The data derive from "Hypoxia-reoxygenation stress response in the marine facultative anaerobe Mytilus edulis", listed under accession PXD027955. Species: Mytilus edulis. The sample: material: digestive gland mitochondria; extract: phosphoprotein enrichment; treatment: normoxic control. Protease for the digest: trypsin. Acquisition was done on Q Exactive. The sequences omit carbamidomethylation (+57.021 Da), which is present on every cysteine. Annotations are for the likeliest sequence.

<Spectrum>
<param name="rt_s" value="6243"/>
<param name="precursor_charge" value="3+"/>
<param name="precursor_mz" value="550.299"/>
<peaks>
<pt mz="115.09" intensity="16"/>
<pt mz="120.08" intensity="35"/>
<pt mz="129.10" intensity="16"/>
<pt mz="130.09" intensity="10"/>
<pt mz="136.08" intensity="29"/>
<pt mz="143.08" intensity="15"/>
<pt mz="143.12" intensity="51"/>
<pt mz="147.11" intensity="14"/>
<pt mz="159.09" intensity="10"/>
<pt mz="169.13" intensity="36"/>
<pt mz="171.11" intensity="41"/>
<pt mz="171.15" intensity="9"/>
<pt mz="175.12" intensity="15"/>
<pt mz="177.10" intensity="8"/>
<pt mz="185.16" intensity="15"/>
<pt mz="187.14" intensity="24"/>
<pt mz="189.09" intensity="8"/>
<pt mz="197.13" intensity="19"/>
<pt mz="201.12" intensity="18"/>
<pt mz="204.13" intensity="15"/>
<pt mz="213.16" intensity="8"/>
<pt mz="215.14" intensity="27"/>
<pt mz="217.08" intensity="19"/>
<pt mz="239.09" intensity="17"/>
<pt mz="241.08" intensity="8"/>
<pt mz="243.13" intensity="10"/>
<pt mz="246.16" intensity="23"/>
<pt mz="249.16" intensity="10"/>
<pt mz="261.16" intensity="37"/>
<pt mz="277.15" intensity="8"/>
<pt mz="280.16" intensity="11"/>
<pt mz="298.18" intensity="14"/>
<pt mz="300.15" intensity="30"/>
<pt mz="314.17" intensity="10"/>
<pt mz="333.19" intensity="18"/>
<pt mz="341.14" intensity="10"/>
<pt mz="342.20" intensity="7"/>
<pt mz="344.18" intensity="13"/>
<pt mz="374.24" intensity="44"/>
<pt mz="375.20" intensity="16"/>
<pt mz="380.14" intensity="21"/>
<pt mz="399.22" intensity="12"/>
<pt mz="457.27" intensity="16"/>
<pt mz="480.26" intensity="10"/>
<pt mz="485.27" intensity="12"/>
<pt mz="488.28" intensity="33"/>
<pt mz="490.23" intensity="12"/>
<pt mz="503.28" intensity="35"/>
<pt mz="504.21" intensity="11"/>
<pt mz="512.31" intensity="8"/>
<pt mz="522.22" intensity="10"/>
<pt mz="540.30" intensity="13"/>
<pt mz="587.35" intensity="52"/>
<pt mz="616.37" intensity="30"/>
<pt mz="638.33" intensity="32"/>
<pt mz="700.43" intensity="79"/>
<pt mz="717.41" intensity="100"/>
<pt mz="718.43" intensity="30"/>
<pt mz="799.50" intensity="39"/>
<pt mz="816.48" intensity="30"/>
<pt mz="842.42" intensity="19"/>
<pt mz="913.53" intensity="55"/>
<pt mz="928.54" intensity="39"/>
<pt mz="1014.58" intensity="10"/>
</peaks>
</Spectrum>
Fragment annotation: y1 147.11, y2 204.13, y3 261.16, y4 374.24, y5 503.28, y6 616.37, y7 717.41, y8 816.48, y9 913.53, y9++ 457.27, y10 1014.58, b2 143.08, b5 522.22, y1-H2O 129.10, y1-NH3 130.09, y5-H2O 485.27, b4-H2O 341.14, b5-H2O 504.21, a2 115.09, int. TPV-H2O 280.16, int. TPV 298.18, int. ELG 300.15, int. TLE 344.18, int. SEY 380.14, int. TPVT 399.22, int. PVTLE 540.30, Y immonium 136.08
Call: AASEYLTPVTLELGGK
Estimated confidence: confident
Formula: C74H121N17O25
Measured neutral mass: 1647.875 Da